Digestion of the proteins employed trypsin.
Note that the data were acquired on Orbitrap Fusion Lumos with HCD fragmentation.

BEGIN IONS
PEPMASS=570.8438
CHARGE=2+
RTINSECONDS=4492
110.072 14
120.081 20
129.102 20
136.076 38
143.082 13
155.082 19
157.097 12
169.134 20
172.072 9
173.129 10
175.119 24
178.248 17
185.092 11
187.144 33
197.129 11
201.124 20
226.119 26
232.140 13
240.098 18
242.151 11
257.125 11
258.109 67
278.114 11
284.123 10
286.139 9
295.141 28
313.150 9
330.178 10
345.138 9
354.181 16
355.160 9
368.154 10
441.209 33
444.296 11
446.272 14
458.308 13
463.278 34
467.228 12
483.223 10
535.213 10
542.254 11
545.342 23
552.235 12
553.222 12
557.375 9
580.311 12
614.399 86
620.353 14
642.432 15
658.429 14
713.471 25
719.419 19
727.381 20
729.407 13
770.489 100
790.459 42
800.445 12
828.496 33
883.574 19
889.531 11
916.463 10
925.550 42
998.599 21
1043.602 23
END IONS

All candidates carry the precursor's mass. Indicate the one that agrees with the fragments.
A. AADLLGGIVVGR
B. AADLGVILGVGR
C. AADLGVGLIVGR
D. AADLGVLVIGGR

Answer C: AADLGVGLIVGR.

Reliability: almost certain, 99%
Peak labels: 175.119 y1, 232.140 y2, 444.296 y4, 557.375 y5, 614.399 y6, 713.471 y7, 770.489 y8, 883.574 y9, 998.599 y10, 143.082 b2, 258.109 b3, 240.098 b3-H2O, 286.139 internal DLG